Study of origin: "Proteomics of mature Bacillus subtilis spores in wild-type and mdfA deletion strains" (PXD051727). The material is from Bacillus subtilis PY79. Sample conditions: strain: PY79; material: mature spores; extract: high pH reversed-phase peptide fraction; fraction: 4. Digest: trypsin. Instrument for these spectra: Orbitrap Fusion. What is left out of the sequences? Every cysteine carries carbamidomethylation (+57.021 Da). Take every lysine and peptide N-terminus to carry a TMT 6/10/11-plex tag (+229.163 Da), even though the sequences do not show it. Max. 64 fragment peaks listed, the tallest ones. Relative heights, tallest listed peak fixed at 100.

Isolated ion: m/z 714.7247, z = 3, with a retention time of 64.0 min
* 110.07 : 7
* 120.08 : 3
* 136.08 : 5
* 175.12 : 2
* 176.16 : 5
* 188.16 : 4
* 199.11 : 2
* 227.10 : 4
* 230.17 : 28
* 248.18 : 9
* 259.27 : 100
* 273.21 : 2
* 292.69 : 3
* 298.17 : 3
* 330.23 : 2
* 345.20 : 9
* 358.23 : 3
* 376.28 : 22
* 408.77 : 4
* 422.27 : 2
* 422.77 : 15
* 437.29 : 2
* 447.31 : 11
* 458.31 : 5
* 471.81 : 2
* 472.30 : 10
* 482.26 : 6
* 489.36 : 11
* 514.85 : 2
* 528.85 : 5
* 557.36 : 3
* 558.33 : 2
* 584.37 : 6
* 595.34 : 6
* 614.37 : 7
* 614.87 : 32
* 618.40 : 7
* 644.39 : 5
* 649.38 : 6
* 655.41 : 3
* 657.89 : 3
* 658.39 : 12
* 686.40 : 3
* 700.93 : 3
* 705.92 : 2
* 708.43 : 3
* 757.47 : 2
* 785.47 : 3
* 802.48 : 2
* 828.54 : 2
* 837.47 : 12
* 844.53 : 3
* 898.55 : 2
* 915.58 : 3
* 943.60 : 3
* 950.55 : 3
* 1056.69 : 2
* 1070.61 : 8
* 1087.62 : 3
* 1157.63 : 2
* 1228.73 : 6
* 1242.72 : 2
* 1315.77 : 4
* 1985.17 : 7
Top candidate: DHLLELM(ox)QDFAHAK
Estimated probability: 90%
Formula: C90[13C]8H154N22[15N]2O27S | Matched intensity: 28% | Cleavages seen: 11 of 13 | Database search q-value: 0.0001 | Protein match: Stage IV sporulation protein A (spoIVA, P35149) | Protein positions: 334-347 | Protein's organism: Bacillus subtilis
Identified fragments:
H immonium	110.07
F immonium	120.08
whole tag	230.17
y3++	292.69
b3++	298.17
b1	345.20
y1	376.28
y2	447.31
b2	482.26
y3	584.37
b3	595.34
y4	655.41
b4	708.43
y5	802.48
b5	837.47
b6	950.55